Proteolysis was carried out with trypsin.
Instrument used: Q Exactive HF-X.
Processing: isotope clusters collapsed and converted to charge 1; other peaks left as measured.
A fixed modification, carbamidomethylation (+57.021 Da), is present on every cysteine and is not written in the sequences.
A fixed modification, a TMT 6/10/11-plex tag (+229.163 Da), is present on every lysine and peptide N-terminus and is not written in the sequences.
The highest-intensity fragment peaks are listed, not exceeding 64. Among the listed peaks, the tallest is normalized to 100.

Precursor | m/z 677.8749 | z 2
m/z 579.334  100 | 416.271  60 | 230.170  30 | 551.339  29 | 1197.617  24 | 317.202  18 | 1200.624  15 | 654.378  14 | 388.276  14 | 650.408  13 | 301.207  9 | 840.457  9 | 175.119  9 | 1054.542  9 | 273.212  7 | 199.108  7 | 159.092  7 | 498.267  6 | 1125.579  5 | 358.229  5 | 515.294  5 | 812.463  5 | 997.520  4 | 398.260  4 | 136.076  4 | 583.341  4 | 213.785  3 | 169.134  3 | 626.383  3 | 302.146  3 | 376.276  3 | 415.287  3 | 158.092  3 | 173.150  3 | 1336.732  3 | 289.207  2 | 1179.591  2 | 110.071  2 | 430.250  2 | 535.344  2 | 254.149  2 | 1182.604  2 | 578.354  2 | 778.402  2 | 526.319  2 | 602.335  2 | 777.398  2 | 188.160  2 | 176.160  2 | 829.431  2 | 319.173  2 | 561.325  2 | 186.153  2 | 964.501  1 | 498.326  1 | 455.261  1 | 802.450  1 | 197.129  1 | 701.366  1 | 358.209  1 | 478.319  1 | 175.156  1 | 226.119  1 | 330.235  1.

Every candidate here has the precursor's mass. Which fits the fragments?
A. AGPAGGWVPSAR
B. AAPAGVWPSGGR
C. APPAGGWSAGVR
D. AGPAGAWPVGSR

Selected: D, AGPAGAWPVGSR. b and y ion matches: 8 for A, 3 for B, 4 for C and 12 for D.

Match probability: 99%
Annotation:
y1 175.119
y3 319.173
y5 515.294
y8 829.431
y10 997.520
y11 1054.542
b1 301.207
b2 358.229
b4 526.319
b5 583.341
b6 654.378
b7 840.457
y1-17 158.092
y3-17 302.146
y5-17 498.267
a1 273.212
a2 330.235
a4 498.326
a6 626.383
a7 812.463
internal GPA 226.119
internal PVG 254.149
immonium W 159.092
cleaved tag 230.170